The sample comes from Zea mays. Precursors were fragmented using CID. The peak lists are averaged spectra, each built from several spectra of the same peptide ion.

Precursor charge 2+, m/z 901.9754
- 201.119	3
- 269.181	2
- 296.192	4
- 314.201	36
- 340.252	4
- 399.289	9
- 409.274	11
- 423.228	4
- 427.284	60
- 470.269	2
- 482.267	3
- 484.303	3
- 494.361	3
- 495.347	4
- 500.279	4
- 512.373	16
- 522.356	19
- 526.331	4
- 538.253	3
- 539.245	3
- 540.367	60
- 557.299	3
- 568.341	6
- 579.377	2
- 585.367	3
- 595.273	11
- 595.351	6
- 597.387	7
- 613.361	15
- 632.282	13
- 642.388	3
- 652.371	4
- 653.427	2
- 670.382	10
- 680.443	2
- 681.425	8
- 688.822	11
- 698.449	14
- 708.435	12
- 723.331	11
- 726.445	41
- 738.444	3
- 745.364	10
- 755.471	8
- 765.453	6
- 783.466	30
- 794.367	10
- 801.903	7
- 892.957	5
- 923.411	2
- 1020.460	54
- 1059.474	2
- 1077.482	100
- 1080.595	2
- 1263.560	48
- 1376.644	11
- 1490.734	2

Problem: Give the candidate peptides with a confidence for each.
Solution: SLLLLWGPEAQGDFTR - 99%

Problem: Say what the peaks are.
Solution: 423.228: y3 +FTR; 538.253: y4 +D; 595.273: y5 +G; 723.331: y6 +Q; 794.367: y7 +A; 923.411: y8 +E; 1020.460: y9 +P; 1077.482: y10 +G; 539.245: y10²⁺; 1263.560: y11 +W; 632.282: y11²⁺; 1376.644: y12 +L; 688.822: y12²⁺; 745.364: y13²⁺ +L; 801.903: y14²⁺ +L; 201.119: b2 +SL; 314.201: b3 +L; 427.284: b4 +L; 540.367: b5 +L; 726.445: b6 +W; 783.466: b7 +G; 1080.595: b10 +PEA; 1059.474: y10-H2O; 296.192: b3-H2O; 409.274: b4-H2O; 522.356: b5-H2O; 708.435: b6-H2O; 765.453: b7-H2O; 399.289: a4; 512.373: a5; 698.449: a6; 755.471: a7; 892.957: precursor-H2O²⁺; 340.252: int(LLL); 470.269: int(LLWG); 526.331: int(LLLW)

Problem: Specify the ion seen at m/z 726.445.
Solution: At m/z 726.445: b6, corresponding to the first 6 residues (SLLLLW), charge 1+.

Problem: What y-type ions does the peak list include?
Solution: y3, y4, y5, y6, y7, y8, y9, y10, y11, y12, y13 and y14.

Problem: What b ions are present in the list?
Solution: b2, b3, b4, b5, b6, b7 and b10.

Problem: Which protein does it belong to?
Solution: Photosystem II D2 protein (psbD, P48184), residues 89 to 104.